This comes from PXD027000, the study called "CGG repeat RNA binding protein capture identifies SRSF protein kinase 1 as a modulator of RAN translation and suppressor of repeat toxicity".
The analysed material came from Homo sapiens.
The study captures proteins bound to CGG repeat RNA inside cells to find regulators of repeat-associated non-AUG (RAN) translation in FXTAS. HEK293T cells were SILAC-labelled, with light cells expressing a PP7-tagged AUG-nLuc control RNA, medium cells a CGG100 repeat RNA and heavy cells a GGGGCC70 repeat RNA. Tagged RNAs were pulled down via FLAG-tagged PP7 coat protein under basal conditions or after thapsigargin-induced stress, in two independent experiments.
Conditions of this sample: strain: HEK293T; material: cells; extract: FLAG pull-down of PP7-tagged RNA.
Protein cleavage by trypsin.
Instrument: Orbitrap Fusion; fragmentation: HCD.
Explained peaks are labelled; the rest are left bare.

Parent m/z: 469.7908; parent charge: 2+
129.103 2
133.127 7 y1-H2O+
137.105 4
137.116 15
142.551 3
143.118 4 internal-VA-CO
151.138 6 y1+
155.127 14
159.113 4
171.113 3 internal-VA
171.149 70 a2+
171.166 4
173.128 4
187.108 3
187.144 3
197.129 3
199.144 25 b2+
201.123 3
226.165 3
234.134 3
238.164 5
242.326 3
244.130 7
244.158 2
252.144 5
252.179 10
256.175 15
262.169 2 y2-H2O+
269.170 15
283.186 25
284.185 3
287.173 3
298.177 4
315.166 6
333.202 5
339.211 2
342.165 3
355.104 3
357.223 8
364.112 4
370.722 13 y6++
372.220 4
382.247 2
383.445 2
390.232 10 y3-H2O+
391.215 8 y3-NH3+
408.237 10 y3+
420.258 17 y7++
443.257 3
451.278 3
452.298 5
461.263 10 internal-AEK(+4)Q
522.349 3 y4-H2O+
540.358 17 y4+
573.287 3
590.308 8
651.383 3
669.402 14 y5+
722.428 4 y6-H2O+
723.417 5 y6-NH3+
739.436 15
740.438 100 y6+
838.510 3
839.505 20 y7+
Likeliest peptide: VVAEK(+4)QEK(+4)
Est. probability: 99%
Not ruled out: n/a
Error: -1.5 ppm
Explained intensity: 59%
Protein's organism: Homo sapiens